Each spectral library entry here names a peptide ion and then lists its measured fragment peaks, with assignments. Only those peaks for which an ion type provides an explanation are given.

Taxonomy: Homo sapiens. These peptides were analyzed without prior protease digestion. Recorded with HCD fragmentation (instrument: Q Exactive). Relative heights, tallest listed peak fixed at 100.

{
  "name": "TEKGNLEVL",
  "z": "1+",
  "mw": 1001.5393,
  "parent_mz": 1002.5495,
  "m_z": [72.082,84.082,86.097,231.098,357.179,413.250,414.197,416.219,530.259,615.351,625.335,626.316,643.342,644.359,744.386,755.354,772.386,843.457,853.440,871.450,984.527,985.525],
  "relInt": [11,34,17,11,9,14,14,10,27,12,10,17,58,20,9,16,46,18,17,100,29,31],
  "assignment": ["imm. V","imm. K-NH3","imm. L/I","b2","NLE internal","KGNL internal","GNLE internal","b4","b5","a6","b6-H2O","b6-NH3","b6","y6","a7","b7-NH3","b7","a8","b8-H2O","b8","precursor-H2O","precursor-NH3"]
}
Estimated confidence: almost certain

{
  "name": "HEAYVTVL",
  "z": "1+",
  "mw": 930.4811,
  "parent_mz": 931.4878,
  "m_z": [72.081,86.097,110.072,132.102,136.076,201.123,239.113,267.109,334.178,338.146,364.147,435.226,463.222,473.214,501.209,572.283,600.278,673.326,683.313,701.325,772.397,782.383,800.393,913.484],
  "relInt": [5,13,38,3,3,8,9,59,3,38,5,5,3,17,68,34,100,5,50,45,11,46,45,17],
  "assignment": ["imm. V","imm. L/I","imm. H","y1","imm. Y","VT internal","a2","b2","AYV internal","b3","EAY internal","AYVT internal","EAYV internal","a4","b4","a5","b5","a6","b6-H2O","b6","a7","b7-H2O","b7","precursor-H2O"]
}
Estimated confidence: almost certain

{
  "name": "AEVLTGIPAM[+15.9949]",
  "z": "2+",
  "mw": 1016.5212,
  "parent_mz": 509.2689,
  "m_z": [72.082,74.061,84.045,86.097,102.055,141.103,159.076,166.053,169.097,173.092,185.165,197.129,201.087,201.123,213.159,215.139,229.118,237.090,270.145,272.160,300.156,334.143,371.230,385.246,413.240,447.227,553.297,571.309,605.295,666.388],
  "relInt": [30,3,3,56,8,3,2,34,9,15,3,2,32,8,3,7,10,13,7,5,18,100,2,4,3,2,4,5,2,2],
  "assignment": ["imm. V","imm. T","imm. E-H2O","imm. L/I","imm. E","PA-CO internal","TG internal","y1","PA internal","a2","VL-CO internal","LT-H2O internal","b2","EV-CO internal","VL internal","LT internal","EV internal","y2","y3-CH4SO","a3","b3","y3","VLTG internal","a4","b4","y4","b6-H2O","b6","y6","b7-H2O"]
}
Estimated confidence: almost certain

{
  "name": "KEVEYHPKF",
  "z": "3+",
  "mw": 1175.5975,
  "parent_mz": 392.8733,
  "m_z": [84.045,84.081,102.055,110.072,120.081,136.076,166.086,240.135,241.117,294.180,340.189,346.180,387.197,391.233,430.170,469.228,515.754,632.288,820.395],
  "relInt": [8,88,12,100,43,24,12,7,5,4,5,4,17,22,6,6,7,4,8],
  "assignment": ["imm. E-H2O","imm. K-NH3","imm. E","imm. H","imm. F","imm. Y","y1","b2-H2O","b2-NH3","y2","b3-NH3","y5²⁺","precursor-NH3³⁺","y3","EYH internal","b4-NH3","y8-H2O²⁺","b5-NH3","y6"]
}
Estimated confidence: almost certain